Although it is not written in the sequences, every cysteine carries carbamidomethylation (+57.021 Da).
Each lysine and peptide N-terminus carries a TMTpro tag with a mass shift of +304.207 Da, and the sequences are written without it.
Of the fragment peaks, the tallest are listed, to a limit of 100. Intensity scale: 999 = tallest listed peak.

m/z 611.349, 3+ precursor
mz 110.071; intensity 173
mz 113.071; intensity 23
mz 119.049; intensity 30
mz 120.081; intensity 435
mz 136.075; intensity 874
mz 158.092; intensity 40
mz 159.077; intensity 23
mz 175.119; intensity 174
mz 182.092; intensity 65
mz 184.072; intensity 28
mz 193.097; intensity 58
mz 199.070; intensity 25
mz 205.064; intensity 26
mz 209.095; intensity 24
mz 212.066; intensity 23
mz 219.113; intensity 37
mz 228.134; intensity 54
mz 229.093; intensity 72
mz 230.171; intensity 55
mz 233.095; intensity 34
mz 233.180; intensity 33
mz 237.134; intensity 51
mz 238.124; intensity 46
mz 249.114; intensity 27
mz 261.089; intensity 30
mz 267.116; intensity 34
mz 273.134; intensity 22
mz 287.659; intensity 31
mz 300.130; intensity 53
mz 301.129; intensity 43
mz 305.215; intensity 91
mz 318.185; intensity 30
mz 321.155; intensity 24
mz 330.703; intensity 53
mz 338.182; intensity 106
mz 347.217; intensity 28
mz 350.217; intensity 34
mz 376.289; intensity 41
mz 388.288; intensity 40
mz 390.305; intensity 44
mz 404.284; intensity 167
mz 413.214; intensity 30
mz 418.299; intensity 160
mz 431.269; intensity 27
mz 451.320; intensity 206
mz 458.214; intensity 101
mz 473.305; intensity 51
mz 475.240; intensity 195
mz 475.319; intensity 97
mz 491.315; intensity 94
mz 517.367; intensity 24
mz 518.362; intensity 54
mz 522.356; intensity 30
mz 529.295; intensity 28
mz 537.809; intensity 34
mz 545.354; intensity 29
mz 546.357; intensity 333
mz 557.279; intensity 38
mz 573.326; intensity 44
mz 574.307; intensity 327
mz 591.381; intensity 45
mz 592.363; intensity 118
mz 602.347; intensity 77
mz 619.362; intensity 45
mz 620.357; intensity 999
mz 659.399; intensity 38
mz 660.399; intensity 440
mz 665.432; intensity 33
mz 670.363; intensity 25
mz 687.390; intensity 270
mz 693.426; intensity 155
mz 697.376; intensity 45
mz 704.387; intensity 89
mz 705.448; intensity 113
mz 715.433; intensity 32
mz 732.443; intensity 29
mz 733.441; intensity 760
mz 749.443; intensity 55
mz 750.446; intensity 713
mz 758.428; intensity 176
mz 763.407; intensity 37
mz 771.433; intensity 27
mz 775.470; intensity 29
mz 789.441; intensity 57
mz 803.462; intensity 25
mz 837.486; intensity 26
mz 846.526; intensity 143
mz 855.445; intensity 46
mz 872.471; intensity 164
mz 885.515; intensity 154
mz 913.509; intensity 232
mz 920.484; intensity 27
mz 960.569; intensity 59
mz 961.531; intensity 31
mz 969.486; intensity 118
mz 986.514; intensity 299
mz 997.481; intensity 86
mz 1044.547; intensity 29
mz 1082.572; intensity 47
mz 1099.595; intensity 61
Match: VSEIINNAIVHYR
Certainty: 99%
Next best: none
Modified residues: only the fixed ones | Elemental formula: C76[13C]7H135N21[15N]2O23 | Bonds covered: 12 of 12 | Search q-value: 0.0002 | Protein match: Tetraspanin-33 (TSPAN33, Q86UF1) | Protein positions: 126-138 | Measured neutral mass: 1831.025 Da
What each peak is: 110.071: Imm-H, 136.075: Imm-Y, 158.092: y1-NH3, 175.119: y1, 228.134: internal IN, 229.093: internal NN, 237.134: internal VH, 238.124: y3^2, 273.134: internal HY-CO, 287.659: y4^2, 300.130: internal NNA, 301.129: internal HY, 305.215: tag ion, 321.155: y2-NH3, 338.182: y2, 350.217: internal IVH, 376.289: a1, 404.284: b1, 413.214: internal INNA, 458.214: y3-NH3, 473.305: b2-H2O, 475.240: y3, 491.315: b2, 557.279: y4-NH3, 574.307: y4, 592.363: a3, 602.347: b3-H2O, 620.357: b3, 670.363: y5-NH3, 687.390: y5, 705.448: a4, 715.433: b4-H2O, 733.441: b4, 758.428: y6, 846.526: b5, 855.445: y7-NH3, 872.471: y7, 960.569: b6, 969.486: y8-NH3, 986.514: y8, 1082.572: y9-NH3, 1099.595: y9

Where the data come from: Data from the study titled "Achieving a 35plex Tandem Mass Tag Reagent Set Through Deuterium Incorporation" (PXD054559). The sample material stems from Homo sapiens. Conditions of this sample: material: cells. Protein cleavage by trypsin. These are HCD spectra.